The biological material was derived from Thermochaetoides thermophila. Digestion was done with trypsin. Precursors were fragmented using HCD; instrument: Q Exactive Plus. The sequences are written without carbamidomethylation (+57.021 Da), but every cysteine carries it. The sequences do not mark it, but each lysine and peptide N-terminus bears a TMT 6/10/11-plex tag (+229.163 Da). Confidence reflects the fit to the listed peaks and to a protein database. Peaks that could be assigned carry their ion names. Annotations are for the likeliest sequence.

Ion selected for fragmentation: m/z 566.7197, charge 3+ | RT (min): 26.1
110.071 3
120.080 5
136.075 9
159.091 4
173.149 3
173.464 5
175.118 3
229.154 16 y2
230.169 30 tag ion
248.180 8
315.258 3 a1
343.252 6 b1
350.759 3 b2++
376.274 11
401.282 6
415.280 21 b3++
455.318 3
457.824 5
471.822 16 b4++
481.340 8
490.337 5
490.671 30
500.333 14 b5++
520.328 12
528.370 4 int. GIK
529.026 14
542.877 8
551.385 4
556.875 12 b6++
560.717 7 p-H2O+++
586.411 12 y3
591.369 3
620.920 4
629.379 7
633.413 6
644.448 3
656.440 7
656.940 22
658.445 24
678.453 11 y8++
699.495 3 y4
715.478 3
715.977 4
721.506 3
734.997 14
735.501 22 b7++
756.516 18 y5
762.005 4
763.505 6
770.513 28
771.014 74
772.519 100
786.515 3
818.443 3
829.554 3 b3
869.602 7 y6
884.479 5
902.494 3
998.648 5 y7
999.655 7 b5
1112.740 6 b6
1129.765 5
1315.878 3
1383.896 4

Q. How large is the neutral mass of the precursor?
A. 1697.137 Da = 3 × (m/z − 1.00728).

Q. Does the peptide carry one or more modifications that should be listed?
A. None to report.

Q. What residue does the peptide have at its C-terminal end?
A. Leucine or isoleucine, i.e. L/I.

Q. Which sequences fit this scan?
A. LKELGIKPL
Match probability: 99%